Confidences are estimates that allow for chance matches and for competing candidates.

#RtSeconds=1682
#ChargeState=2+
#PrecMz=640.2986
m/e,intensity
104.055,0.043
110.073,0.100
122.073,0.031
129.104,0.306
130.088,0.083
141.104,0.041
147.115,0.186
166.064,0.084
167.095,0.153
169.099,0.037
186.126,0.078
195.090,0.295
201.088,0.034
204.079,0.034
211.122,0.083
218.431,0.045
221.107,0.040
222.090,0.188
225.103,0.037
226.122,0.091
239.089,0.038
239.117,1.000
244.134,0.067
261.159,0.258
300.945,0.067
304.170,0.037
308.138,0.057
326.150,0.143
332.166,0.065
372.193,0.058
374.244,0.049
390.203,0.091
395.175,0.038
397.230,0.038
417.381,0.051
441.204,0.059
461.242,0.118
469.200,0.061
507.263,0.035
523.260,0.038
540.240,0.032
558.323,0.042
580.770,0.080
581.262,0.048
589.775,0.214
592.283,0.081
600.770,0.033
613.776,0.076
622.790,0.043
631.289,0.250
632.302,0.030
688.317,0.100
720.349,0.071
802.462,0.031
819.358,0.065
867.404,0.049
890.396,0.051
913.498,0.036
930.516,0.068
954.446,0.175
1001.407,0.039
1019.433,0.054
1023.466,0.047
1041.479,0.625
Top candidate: THSSFQMAENK
Conf.: 99%
Formula: C53H82N16O19S
Precursor mass error: +12.8 ppm
Bonds covered: 9 of 10
Observed mass: 1278.583 Da
Residues whose order the peaks leave open: S4-F5
Peak identities: 104.055 -> immonium M, 110.073 -> immonium H, 129.104 -> y1-H2O, 130.088 -> y1-NH3, 147.115 -> y1, 201.088 -> int. AE, 211.122 -> a2, 221.107 -> b2-H2O, 225.103 -> int. HS, 239.117 -> b2, 244.134 -> y2-NH3, 261.159 -> y2, 308.138 -> b3-H2O, 326.150 -> b3, 372.193 -> y3-H2O, 390.203 -> y3, 395.175 -> b4-H2O, 461.242 -> y4, 580.770 -> y10-H2O++, 581.262 -> y10-NH3++, 589.775 -> y10++, 592.283 -> y5, 631.289 -> p-H2O++, 688.317 -> b6, 720.349 -> y6, 819.358 -> b7, 890.396 -> b8, 954.446 -> y8, 1019.433 -> b9, 1023.466 -> y9-H2O, 1041.479 -> y9

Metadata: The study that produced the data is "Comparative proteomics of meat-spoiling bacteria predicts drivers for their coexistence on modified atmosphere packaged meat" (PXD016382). Sample conditions: material: bacterial cells; medium: meat simulation medium; time: exponential growth phase. Protein digestion was performed with trypsin. Measured on Q Exactive HF-X (HCD).